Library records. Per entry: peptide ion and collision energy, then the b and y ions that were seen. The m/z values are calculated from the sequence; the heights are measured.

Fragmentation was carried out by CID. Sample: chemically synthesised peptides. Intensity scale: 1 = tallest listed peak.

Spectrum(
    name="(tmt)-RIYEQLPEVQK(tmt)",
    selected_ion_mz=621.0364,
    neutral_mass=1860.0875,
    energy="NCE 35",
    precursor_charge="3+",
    mz_values=[302.21, 331.71, 376.28, 386.27, 396.23, 415.25, 460.26, 471.79, 504.33, 516.81, 565.33, 600.35, 603.40, 629.85, 662.42, 679.39, 732.45, 743.42, 791.46, 829.50, 919.52, 942.58, 1032.60, 1070.64, 1258.70, 1357.77],
    intensity_values=[0.020, 0.020, 0.240, 0.010, 0.190, 0.420, 0.610, 0.060, 0.510, 1.000, 0.210, 0.020, 0.470, 0.280, 0.020, 0.360, 0.180, 0.170, 0.060, 0.910, 0.220, 0.030, 0.410, 0.030, 0.040, 0.010],
    assignment=["y3(2+)", "b3(2+)", "y1", "b1", "b4(2+)", "y5(2+)", "b5(2+)", "y6(2+)", "y2", "b6(2+)", "b7(2+)", "y8(2+)", "y3", "b8(2+)", "b3", "b9(2+)", "y4", "b10(2+)", "b4", "y5", "b5", "y6", "b6", "y7", "b8", "b9"]
)

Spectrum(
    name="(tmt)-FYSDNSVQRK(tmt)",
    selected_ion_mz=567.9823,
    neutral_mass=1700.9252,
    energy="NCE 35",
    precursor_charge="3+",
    mz_values=[188.64, 266.69, 330.72, 376.28, 377.24, 380.26, 423.77, 480.79, 532.38, 538.31, 540.30, 581.82, 627.33, 660.44, 663.84, 742.36, 759.50, 846.54, 856.40, 943.44, 960.58, 1042.50, 1170.56],
    intensity_values=[0.010, 0.010, 0.020, 0.210, 0.110, 0.030, 0.240, 1.000, 0.120, 0.100, 0.130, 0.040, 0.070, 0.030, 0.230, 0.730, 0.020, 0.010, 0.050, 0.070, 0.030, 0.020, 0.010],
    assignment=["y1(2+)", "y2(2+)", "y3(2+)", "y1", "b1", "y4(2+)", "y5(2+)", "y6(2+)", "y2", "y7(2+)", "b2", "y8(2+)", "b3", "y3", "b9(2+)", "b4", "y4", "y5", "b5", "b6", "y6", "b7", "b8"]
)

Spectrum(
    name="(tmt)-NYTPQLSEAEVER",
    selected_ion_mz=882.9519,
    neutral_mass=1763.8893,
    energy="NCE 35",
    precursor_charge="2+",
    mz_values=[304.16, 344.21, 403.23, 466.74, 507.28, 532.27, 579.29, 603.31, 608.32, 629.82, 732.35, 819.38, 833.44, 932.47, 946.52, 1033.55, 1060.53, 1157.58, 1162.59, 1233.63, 1258.63, 1362.67, 1421.69, 1461.74, 1590.78],
    intensity_values=[0.010, 0.250, 0.110, 0.040, 0.280, 0.040, 0.030, 0.290, 0.590, 0.020, 0.030, 0.140, 0.200, 0.160, 0.120, 0.050, 0.020, 1.000, 0.140, 0.060, 0.230, 0.110, 0.160, 0.040, 0.100],
    assignment=["y2", "b1", "y3", "y8(2+)", "b2", "y4", "y10(2+)", "y5", "b3", "y11(2+)", "y6", "y7", "b5", "y8", "b6", "b7", "y9", "y10", "b8", "b9", "y11", "b10", "y12", "b11", "b12"]
)

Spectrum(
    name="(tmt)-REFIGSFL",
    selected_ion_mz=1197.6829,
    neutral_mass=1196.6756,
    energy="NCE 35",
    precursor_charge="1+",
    mz_values=[386.27, 515.31, 662.38, 775.47, 812.42, 832.49, 919.52, 1066.59],
    intensity_values=[0.160, 0.120, 0.080, 0.120, 0.010, 0.150, 0.180, 1.000],
    assignment=["b1", "b2", "b3", "b4", "y7", "b5", "b6", "b7"]
)

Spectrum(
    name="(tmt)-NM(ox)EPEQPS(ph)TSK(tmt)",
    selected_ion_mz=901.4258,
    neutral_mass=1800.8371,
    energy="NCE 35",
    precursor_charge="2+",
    mz_values=[344.21, 376.28, 463.31, 478.74, 491.25, 543.26, 564.36, 620.29, 656.31, 717.34, 729.82, 731.35, 828.41, 846.39, 956.47, 974.45, 1071.50, 1085.51, 1182.56, 1238.50, 1311.60, 1458.64],
    intensity_values=[0.070, 0.150, 0.110, 0.010, 0.080, 0.030, 0.360, 0.570, 0.030, 0.030, 0.110, 0.280, 0.480, 0.350, 0.030, 1.000, 0.030, 0.180, 0.350, 0.010, 0.020, 0.010],
    assignment=["b1", "y1", "y2", "y6(2+)", "b2", "y7(2+)", "y3", "b3", "y9(2+)", "b4", "y10(2+)", "y4", "y5", "b5", "y6", "b6", "b7", "y7", "y8", "b8", "y9", "y10"]
)

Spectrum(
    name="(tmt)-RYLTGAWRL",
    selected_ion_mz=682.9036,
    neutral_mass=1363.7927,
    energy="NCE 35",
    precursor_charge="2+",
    mz_values=[386.27, 474.28, 490.27, 539.31, 545.32, 549.33, 602.34, 617.36, 662.42, 703.39, 816.47, 820.49, 891.52, 979.54, 1077.60],
    intensity_values=[0.070, 0.010, 0.010, 0.060, 0.030, 0.030, 0.060, 1.000, 0.060, 0.020, 0.030, 0.010, 0.030, 0.160, 0.050],
    assignment=["b1", "y3", "y8(2+)", "b7(2+)", "y4", "b2", "y5", "b8(2+)", "b3", "y6", "y7", "b5", "b6", "y8", "b7"]
)

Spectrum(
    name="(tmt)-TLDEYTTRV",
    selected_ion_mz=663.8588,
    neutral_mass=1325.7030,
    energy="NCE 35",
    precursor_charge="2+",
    mz_values=[331.22, 444.30, 559.33, 605.32, 639.35, 688.37, 768.39, 851.43, 883.42, 952.48, 996.50, 1053.53],
    intensity_values=[0.065, 0.097, 1.000, 0.516, 0.290, 0.290, 0.807, 0.161, 0.065, 0.097, 0.129, 0.032],
    assignment=["b1", "b2", "b3", "b8(2+)", "y5", "b4", "y6", "b5", "y7", "b6", "y8", "b7"]
)

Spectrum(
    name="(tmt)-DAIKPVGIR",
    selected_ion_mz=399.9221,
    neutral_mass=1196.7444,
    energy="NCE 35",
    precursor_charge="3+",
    mz_values=[173.12, 175.12, 222.65, 271.18, 288.20, 329.21, 335.22, 345.22, 377.74, 391.77, 416.23, 427.28, 444.29, 455.78, 512.32, 529.32, 541.35, 657.41, 669.44],
    intensity_values=[0.010, 0.330, 0.030, 0.830, 0.620, 0.060, 0.100, 0.460, 0.140, 0.340, 0.120, 0.170, 0.190, 0.170, 0.170, 0.770, 1.000, 0.350, 0.030],
    assignment=["y3(2+)", "y1", "y4(2+)", "y5(2+)", "y2", "b4(2+)", "y6(2+)", "y3", "b5(2+)", "y7(2+)", "b2", "y8(2+)", "y4", "b7(2+)", "b8(2+)", "b3", "y5", "b4", "y6"]
)

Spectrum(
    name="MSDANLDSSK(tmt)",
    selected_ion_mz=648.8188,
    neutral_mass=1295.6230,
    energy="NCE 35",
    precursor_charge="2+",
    mz_values=[334.11, 376.28, 405.14, 446.75, 463.31, 482.27, 519.19, 539.78, 550.34, 583.30, 632.27, 665.37, 747.30, 778.45, 834.33, 892.49, 921.36, 963.53, 1078.56],
    intensity_values=[0.051, 0.282, 0.064, 0.013, 0.333, 0.026, 0.128, 0.077, 0.513, 0.051, 0.321, 1.000, 0.205, 0.333, 0.064, 0.244, 0.064, 0.064, 0.026],
    assignment=["b3", "y1", "b4", "y6(2+)", "y2", "y7(2+)", "b5", "y8(2+)", "y3", "y9(2+)", "b6", "y4", "b7", "y5", "b8", "y6", "b9", "y7", "y8"]
)

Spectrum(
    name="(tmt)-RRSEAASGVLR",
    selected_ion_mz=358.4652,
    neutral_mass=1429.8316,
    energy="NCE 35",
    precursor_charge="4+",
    mz_values=[144.61, 175.12, 181.46, 194.14, 210.47, 222.65, 253.49, 266.17, 271.69, 277.17, 288.20, 300.85, 301.68, 315.21, 329.86, 337.20, 349.20, 379.73, 381.89, 386.27, 387.27, 401.72, 415.25, 419.58, 444.29, 445.24, 450.76, 494.28, 522.79, 523.29, 531.32, 542.37, 572.33, 602.36, 673.40],
    intensity_values=[0.040, 0.270, 0.020, 0.050, 0.040, 0.030, 0.420, 0.090, 0.040, 0.220, 1.000, 0.460, 0.120, 0.140, 0.600, 0.140, 0.410, 0.070, 0.060, 0.030, 0.200, 0.040, 0.160, 0.050, 0.410, 0.140, 0.410, 0.090, 0.760, 0.400, 0.190, 0.040, 0.180, 0.040, 0.050],
    assignment=["y2(2+)", "y1", "b2(3+)", "y3(2+)", "b3(3+)", "y4(2+)", "b4(3+)", "y5(2+)", "b2(2+)", "b5(3+)", "y2", "b6(3+)", "y6(2+)", "b3(2+)", "b7(3+)", "y7(2+)", "y10(3+)", "b4(2+)", "b9(3+)", "b1", "y3", "y8(2+)", "b5(2+)", "b10(3+)", "y4", "y9(2+)", "b6(2+)", "b7(2+)", "b8(2+)", "y10(2+)", "y5", "b2", "b9(2+)", "y6", "y7"]
)

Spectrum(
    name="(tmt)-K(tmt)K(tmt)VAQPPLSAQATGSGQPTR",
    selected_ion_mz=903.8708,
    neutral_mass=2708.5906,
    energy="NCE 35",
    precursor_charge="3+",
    mz_values=[373.22, 402.20, 437.72, 472.85, 501.28, 501.75, 522.38, 537.27, 558.30, 587.43, 621.93, 645.33, 670.46, 685.85, 702.35, 718.98, 734.38, 775.52, 798.41, 803.40, 819.04, 833.93, 854.56, 874.44, 883.46, 918.59, 944.69, 954.11, 1002.50, 1004.63, 1033.14, 1043.75, 1062.09, 1073.53, 1076.66, 1105.17, 1114.79, 1160.57, 1169.20, 1242.85, 1268.25, 1273.65, 1370.70, 1467.76, 1595.81, 1666.85],
    intensity_values=[0.058, 0.014, 0.014, 0.072, 0.029, 0.029, 0.174, 0.029, 0.391, 0.116, 1.000, 0.087, 0.130, 0.072, 0.188, 0.072, 0.710, 0.232, 0.174, 0.275, 0.203, 0.159, 0.319, 0.333, 0.203, 0.203, 0.116, 0.087, 0.145, 0.130, 0.029, 0.072, 0.043, 0.116, 0.014, 0.014, 0.130, 0.275, 0.101, 0.551, 0.130, 0.043, 0.174, 0.493, 0.029, 0.043],
    assignment=["y3", "y8(2+)", "y9(2+)", "b2(2+)", "y4", "y10(2+)", "b3(2+)", "y11(2+)", "y5", "b1", "b5(2+)", "y6", "b6(2+)", "y14(2+)", "y7", "b7(2+)", "y15(2+)", "b8(2+)", "y16(2+)", "y8", "b9(2+)", "y17(2+)", "b10(2+)", "y9", "y18(2+)", "b11(2+)", "b2", "b12(2+)", "y10", "b13(2+)", "b14(2+)", "b3", "y19(2+)", "y11", "b15(2+)", "b16(2+)", "b4", "y12", "b17(2+)", "b5", "b19(2+)", "y13", "y14", "y15", "y16", "y17"]
)

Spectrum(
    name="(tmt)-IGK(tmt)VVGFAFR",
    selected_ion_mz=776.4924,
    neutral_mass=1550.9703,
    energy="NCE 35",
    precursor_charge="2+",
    mz_values=[322.19, 343.25, 393.22, 400.28, 478.34, 506.85, 540.29, 576.86, 580.38, 597.31, 605.37, 615.90, 689.44, 696.38, 757.53, 795.45, 856.60, 955.67, 1012.69, 1152.71, 1159.76, 1209.73, 1230.80, 1377.87],
    intensity_values=[0.050, 0.260, 0.090, 0.050, 0.290, 0.240, 0.100, 0.090, 0.570, 0.460, 0.540, 1.000, 0.880, 0.340, 0.410, 0.260, 0.380, 0.380, 0.150, 0.100, 0.250, 0.890, 0.270, 0.660],
    assignment=["y2", "b1", "y3", "b2", "b5(2+)", "b6(2+)", "y4", "y8(2+)", "b7(2+)", "y5", "y9(2+)", "b8(2+)", "b9(2+)", "y6", "b3", "y7", "b4", "b5", "b6", "y8", "b7", "y9", "b8", "b9"]
)